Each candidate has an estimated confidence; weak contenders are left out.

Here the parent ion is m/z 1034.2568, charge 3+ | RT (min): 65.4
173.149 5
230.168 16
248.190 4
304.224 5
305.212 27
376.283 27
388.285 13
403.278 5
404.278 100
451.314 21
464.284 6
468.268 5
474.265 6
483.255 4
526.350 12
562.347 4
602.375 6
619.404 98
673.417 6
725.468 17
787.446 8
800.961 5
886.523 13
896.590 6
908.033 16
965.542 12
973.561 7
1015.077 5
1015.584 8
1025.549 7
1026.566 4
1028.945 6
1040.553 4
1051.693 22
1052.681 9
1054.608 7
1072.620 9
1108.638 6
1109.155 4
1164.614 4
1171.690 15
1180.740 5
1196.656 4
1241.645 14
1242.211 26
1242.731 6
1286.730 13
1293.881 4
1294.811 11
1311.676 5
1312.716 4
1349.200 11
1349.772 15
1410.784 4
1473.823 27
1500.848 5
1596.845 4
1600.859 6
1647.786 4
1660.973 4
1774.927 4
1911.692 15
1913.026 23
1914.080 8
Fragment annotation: 451.314 -> y1 +K[TMTpro] | 619.404 -> y3 +PA | 1051.693 -> y4 +K[TMTpro] | 526.350 -> y4^2 | 1180.740 -> y5 +E | 725.468 -> y7^2 +RL | 800.961 -> y8^2 +C[Trioxidation] | 908.033 -> y10^2 +LT | 965.542 -> y11^2 +D | 1015.077 -> y12^2 +V | 404.278 -> b1 +[TMTpro]-V | 602.375 -> b3 +PT | 673.417 -> b4 +A | 787.446 -> b5 +N | 886.523 -> b6 +V | 973.561 -> b7 +S | 1072.620 -> b8 +V | 1171.690 -> b9 +V | 1286.730 -> b10 +D | 1500.848 -> b12 +LT | 1025.549 -> b16^2 | 1913.026 -> y11-NH3 | 1054.608 -> b8-H2O | 376.283 -> a1 | 483.255 -> internal PTANV | 562.347 -> internal EK[TMTpro] | 305.212 -> tag ion | 1015.584 -> y12^2 iso1
Candidate sequences:
* [TMTpro]-VPTANVSVVDLTC[Trioxidation]RLEK[TMTpro]PAK[TMTpro] [good, 85%]
Mods: a TMTpro tag on the N-terminus, trioxidation on C13, a TMTpro tag on K17 and a TMTpro tag on K20
Chemical formula: C117[13C]21H237N29[15N]6O41S
Calculated monoisotopic mass: 3099.7784 Da
Error: -9.6 ppm
Protein: Glyceraldehyde-3-phosphate dehydrogenase (GAPDH, P04406)
Residues: 235-254
Taxon: Homo sapiens
Measured neutral mass: 3099.749 Da
Stretches of unproven order: P2-T3, L11-T12, R14-L15, P18-A19

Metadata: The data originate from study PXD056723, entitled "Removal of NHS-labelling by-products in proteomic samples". Species listed for the study: Homo sapiens and Bos taurus. Conditions of this sample: strain: Expi293; material: cell line tryptic peptides; treatment: Tris quench. Proteolysis: trypsin. Mass spectrometer: Orbitrap Ascend. Fragmentation method: HCD.